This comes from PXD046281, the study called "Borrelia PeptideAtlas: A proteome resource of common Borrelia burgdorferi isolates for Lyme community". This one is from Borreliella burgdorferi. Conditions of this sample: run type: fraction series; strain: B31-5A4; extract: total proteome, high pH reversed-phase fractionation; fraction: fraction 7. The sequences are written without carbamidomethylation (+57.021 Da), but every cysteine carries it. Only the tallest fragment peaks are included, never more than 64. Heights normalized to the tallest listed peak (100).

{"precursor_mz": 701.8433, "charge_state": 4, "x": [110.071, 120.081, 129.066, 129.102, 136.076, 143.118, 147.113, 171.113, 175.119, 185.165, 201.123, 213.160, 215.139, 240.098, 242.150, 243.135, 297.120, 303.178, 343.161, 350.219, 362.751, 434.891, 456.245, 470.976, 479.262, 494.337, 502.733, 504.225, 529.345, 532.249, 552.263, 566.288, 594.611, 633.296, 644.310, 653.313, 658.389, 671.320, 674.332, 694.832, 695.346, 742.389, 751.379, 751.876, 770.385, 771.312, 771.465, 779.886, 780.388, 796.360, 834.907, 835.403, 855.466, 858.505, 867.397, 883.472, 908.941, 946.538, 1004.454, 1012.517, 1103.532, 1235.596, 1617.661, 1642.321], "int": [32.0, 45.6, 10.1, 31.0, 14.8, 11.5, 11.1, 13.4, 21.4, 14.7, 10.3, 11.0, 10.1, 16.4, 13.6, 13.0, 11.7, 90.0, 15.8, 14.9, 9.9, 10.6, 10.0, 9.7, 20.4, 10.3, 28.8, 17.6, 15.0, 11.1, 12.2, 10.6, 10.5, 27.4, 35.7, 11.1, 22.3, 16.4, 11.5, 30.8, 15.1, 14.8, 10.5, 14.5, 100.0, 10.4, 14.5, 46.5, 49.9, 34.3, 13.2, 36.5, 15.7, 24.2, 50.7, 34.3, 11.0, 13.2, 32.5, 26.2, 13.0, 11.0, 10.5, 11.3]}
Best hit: unassigned